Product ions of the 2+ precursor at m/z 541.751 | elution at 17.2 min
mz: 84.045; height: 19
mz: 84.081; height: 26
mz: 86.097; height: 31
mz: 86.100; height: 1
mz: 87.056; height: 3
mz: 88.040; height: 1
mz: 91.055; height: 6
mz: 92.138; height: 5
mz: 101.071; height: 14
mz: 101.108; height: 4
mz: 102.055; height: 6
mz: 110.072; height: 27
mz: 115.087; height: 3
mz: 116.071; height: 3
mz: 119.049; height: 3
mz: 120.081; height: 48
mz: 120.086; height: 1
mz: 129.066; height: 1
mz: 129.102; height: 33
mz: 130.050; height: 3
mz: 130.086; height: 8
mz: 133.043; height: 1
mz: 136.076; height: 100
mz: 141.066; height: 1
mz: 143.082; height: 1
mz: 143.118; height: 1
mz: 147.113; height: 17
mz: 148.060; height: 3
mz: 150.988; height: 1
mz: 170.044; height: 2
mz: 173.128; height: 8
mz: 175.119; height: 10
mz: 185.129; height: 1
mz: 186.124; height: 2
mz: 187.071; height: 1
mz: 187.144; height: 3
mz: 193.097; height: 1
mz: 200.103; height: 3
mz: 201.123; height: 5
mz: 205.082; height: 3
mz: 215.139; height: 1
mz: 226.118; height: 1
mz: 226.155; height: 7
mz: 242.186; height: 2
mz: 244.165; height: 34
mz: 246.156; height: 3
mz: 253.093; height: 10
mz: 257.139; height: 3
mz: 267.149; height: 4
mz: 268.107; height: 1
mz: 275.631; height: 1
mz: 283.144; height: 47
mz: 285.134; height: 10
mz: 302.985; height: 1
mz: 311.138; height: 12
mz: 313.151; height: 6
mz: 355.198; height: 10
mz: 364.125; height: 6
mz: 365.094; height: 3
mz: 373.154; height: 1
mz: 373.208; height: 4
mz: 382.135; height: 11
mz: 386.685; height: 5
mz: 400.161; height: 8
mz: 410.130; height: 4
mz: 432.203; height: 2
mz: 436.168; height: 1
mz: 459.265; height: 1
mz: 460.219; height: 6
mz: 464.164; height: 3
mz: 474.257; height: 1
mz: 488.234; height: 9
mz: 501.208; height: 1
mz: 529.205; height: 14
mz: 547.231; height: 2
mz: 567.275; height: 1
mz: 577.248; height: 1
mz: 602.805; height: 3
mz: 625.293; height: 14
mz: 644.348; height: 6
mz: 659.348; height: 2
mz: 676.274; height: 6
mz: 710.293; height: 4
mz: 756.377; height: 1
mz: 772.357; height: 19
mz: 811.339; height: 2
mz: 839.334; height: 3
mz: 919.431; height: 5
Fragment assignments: 147.11 = y(1)+ +K | 244.17 = y(2)+ +P | 373.21 = y(3)+ +E | 488.23 = y(4)+ +D | 625.29 = y(5)+ +H | 313.15 = y(5)++ | 772.36 = y(6)+ +F | 386.69 = y(6)++ | 919.43 = y(7)+ +F | 460.22 = y(7)++ | 311.14 = b(2)+ +YF | 710.29 = b(5)+ +FHD | 839.33 = b(6)+ +E | 129.10 = y(1)-H2O+ | 130.09 = y(1)-NH3+ | 226.16 = y(2)-H2O+ | 355.20 = y(3)-H2O+ | 283.14 = a(2)+ | 811.34 = a(6)+ | 253.09 = internal HD | 257.14 = internal FH-CO | 285.13 = internal FH | 364.13 = internal HDE-H2O | 382.14 = internal HDE | 400.16 = internal FHD | 432.20 = internal FFH | 529.21 = internal FHDE | 547.23 = internal FFHD | 84.05 = immonium E-H2O | 84.08 = immonium K-NH3 | 88.04 = immonium D | 101.11 = immonium K | 102.06 = immonium E | 110.07 = immonium H | 120.08 = immonium F | 136.08 = immonium Y
Ranked matches:
* YFFHDEPK (99%)
Elemental formula: C53H67N11O14
Calculated mass: 1081.4869 Da
Explained intensity: 76%
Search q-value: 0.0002
Taxon: Roseburia intestinalis
Neutral mass: 1081.487 Da
Another precursor seems to contribute: M[Oxidation]GC[Carbamidomethyl]VIQAAQGQNVAR (3+, m/z 540.27): 175.12 = y(1)+ | 246.16 = y(2)+ | 365.09 = b(3)+ | 459.27 = y(4)+ | 464.16 = b(4)+ | 577.25 = b(5)+ | 644.35 = y(6)+

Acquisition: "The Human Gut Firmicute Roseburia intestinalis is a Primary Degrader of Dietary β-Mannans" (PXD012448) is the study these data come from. Sample: Roseburia intestinalis L1-82. Sample conditions: strain: L1-82; genome: PRJNA30005; medium: YCFA with 0.5% acetylated galactoglucomannan; time: mid-exponential phase. Enzymatic digestion was performed using trypsin. The spectra come from Q Exactive, and fragmentation was by HCD.